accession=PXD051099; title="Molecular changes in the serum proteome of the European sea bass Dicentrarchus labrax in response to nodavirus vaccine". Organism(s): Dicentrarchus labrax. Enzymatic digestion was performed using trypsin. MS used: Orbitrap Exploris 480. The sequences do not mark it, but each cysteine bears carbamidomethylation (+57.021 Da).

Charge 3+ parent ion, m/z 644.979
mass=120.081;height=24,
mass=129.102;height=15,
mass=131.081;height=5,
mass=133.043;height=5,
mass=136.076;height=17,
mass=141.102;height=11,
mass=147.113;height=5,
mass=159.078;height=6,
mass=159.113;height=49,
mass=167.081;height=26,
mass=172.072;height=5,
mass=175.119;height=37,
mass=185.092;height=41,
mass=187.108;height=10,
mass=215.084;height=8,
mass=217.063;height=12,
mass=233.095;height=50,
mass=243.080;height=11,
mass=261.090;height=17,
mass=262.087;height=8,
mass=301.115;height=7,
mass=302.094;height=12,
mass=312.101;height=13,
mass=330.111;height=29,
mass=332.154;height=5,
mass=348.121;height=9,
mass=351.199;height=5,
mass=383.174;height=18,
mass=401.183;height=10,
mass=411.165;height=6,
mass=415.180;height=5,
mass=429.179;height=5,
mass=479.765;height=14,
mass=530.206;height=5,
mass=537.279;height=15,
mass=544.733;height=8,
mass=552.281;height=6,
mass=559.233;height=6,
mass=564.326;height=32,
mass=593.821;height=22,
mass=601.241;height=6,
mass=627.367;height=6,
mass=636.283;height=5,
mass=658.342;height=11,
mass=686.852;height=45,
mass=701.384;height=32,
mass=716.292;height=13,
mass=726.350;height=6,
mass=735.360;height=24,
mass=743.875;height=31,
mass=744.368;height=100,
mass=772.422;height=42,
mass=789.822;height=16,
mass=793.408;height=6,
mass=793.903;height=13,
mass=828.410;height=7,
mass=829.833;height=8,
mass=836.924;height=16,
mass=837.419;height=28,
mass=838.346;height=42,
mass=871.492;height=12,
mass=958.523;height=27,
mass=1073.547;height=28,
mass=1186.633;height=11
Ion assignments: 175.12: y1+ +R | 564.33: y5+ | 701.38: y6+ +H | 351.20: y6++ | 772.42: y7+ +A | 871.49: y8+ +V | 958.52: y9+ +S | 479.77: y9++ | 1073.55: y10+ +D | 537.28: y10++ | 1186.63: y11+ +L | 593.82: y11++ | 658.34: y12++ +E | 686.85: y13++ +G | 743.88: y14++ +N | 793.41: y15++ +V | 836.92: y16++ +S | 261.09: b2+ +EM | 348.12: b3+ +S | 735.36: y14-NH3++ | 828.41: y16-NH3++ | 243.08: b2-H2O+ | 330.11: b3-H2O+ | 429.18: b4-H2O+ | 233.10: a2+ | 159.11: internal SV-CO | 172.07: internal NG | 187.11: internal SV | 301.12: internal NGE | 415.18: internal GELD | 120.08: imm. F | 837.42: y16++ isotope
Peptide candidates:
* EMSVNGELDSVAHGGFKR | 99%
Modifications: none; Elemental formula: C81H129N25O28S; Backbone bonds with an ion: 13 of 17; Protein match: Inter-alpha-trypsin inhibitor heavy chain 3b, tandem duplicate 1 (LOC127372346, A0A8P4KPX1); Position in protein: 748-765; Species: Dicentrarchus labrax; Precursor neutral mass: 1931.915 Da; Order taken from the database: E1-M2, G14-K17